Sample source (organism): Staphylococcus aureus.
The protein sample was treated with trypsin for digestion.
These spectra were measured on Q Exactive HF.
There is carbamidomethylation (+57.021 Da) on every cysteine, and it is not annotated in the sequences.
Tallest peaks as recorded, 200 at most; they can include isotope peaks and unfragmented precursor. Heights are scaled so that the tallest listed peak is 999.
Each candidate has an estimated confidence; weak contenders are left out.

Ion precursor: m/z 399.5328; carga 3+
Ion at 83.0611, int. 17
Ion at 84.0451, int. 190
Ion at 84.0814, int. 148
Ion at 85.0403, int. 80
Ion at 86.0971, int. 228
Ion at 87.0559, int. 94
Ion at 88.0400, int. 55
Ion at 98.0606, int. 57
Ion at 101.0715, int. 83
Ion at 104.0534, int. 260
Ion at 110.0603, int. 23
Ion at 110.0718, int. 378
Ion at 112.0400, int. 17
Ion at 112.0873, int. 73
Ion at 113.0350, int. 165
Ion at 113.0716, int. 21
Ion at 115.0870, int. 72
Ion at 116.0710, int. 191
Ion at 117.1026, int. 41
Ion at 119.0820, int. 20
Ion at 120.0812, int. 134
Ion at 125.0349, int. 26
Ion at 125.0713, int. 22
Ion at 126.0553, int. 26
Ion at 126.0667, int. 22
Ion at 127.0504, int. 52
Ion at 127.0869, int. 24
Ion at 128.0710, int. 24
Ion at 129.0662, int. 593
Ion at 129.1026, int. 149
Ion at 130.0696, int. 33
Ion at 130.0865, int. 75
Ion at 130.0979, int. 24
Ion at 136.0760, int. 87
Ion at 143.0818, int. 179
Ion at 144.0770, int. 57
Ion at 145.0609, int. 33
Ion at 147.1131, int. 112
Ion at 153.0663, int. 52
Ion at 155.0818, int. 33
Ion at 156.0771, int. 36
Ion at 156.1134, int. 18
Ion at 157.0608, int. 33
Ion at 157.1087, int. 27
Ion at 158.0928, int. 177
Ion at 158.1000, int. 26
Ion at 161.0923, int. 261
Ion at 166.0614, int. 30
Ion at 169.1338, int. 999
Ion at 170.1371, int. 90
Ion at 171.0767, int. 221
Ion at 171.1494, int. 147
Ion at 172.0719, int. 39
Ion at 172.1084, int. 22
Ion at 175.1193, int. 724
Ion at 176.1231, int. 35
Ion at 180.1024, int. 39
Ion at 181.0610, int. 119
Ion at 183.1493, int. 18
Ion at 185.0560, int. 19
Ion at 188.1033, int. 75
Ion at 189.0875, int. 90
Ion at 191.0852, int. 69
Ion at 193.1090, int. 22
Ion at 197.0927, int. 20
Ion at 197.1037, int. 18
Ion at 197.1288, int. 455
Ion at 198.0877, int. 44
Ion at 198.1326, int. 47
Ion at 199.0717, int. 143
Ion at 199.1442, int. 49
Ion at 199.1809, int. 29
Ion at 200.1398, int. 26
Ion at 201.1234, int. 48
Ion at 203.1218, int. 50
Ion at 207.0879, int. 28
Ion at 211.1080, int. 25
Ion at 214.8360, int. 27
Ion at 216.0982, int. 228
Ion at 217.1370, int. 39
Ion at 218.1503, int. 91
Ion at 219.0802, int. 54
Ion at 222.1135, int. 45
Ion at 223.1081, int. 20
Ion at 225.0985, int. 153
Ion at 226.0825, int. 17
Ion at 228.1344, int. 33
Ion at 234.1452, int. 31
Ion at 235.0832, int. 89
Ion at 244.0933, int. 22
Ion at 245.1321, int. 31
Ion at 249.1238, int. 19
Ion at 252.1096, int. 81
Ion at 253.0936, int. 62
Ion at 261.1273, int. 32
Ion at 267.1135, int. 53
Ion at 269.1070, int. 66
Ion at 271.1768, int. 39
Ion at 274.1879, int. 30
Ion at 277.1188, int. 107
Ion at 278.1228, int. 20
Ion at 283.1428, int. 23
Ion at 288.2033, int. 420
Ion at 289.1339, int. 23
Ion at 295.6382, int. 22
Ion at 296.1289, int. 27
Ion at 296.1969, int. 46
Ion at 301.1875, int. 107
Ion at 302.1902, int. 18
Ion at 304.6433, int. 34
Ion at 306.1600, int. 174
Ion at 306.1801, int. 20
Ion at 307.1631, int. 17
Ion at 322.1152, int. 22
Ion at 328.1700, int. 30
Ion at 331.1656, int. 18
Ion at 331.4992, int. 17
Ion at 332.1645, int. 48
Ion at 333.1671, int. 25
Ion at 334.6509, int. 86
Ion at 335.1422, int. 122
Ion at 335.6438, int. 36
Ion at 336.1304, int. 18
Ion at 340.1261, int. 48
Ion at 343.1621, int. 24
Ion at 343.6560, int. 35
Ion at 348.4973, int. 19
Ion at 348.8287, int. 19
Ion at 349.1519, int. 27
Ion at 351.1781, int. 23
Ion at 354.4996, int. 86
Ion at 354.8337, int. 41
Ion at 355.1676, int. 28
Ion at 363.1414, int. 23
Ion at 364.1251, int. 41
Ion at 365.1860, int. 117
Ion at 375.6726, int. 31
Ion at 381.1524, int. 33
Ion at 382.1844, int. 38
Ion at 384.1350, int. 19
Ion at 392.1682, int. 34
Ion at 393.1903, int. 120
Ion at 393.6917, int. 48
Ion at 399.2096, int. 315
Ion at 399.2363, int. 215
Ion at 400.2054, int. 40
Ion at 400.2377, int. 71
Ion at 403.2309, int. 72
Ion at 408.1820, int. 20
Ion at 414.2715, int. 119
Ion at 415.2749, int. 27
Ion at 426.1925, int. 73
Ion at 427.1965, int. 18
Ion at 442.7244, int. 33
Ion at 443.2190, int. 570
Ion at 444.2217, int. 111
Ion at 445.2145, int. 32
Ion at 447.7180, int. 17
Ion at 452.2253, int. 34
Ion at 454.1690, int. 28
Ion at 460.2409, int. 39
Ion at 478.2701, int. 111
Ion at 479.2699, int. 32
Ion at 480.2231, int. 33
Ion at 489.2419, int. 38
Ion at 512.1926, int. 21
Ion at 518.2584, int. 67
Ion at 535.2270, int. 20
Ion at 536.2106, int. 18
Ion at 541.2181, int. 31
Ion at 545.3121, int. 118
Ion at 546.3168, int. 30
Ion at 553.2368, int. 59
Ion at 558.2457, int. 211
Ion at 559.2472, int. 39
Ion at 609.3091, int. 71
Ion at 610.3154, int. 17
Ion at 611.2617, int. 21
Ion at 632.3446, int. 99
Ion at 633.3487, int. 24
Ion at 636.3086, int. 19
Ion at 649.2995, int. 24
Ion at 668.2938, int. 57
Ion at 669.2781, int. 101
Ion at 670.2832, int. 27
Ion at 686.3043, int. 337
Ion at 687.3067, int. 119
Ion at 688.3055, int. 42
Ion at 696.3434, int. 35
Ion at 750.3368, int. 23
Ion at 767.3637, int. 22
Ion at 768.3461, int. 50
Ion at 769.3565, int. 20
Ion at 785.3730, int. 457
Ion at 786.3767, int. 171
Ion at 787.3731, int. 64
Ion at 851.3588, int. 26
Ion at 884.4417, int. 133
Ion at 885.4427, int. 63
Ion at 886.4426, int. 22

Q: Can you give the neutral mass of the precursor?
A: In daltons, 1195.577, from (m/z − 1.00728) × 3.

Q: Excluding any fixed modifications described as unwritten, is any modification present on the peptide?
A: No, there is none to report.

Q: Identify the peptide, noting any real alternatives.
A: TNPVVQDHMR, 99%

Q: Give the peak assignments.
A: 84.0451 (immonium Q-17) | 87.0559 (immonium N) | 88.0400 (immonium D) | 101.0715 (immonium Q) | 104.0534 (immonium M) | 110.0718 (immonium H) | 112.0873 (immonium R-17) | 157.1087 (y1-18) | 158.0928 (y1-17) | 175.1193 (y1) | 176.1231 (y1 isotope) | 188.1033 (a2) | 198.0877 (b2-18) | 199.0717 (b2-17) | 216.0982 (b2) | 222.1135 (y3^2) | 289.1339 (y2-17) | 296.1969 (internal PVV) | 306.1600 (y2) | 307.1631 (y2 isotope) | 334.6509 (y5-18^2) | 335.1422 (y5-17^2) | 335.6438 (y5-17^2 isotope) | 343.1621 (internal VQD) | 343.6560 (y5^2) | 381.1524 (internal QDH) | 384.1350 (internal DHM) | 393.1903 (y6^2) | 393.6917 (y6^2 isotope) | 426.1925 (y3-17) | 427.1965 (y3-17 isotope) | 442.7244 (y7^2) | 443.2190 (y3) | 444.2217 (y3 isotope) | 480.2231 (internal VQDH) | 512.1926 (internal QDHM) | 541.2181 (y4-17) | 558.2457 (y4) | 559.2472 (y4 isotope) | 668.2938 (y5-18) | 669.2781 (y5-17) | 670.2832 (y5-17 isotope) | 686.3043 (y5) | 687.3067 (y5 isotope) | 688.3055 (y5 2nd isotope) | 767.3637 (y6-18) | 768.3461 (y6-17) | 769.3565 (y6-17 isotope) | 785.3730 (y6) | 786.3767 (y6 isotope) | 787.3731 (y6 2nd isotope) | 884.4417 (y7) | 885.4427 (y7 isotope) | 886.4426 (y7 2nd isotope)

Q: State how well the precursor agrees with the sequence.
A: Calculated m/z 399.5329 implies an error of -0.2 ppm.

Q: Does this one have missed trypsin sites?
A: None.

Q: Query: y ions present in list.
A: y1, y2, y3, y4, y5, y6 and y7.

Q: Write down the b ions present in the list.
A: b2.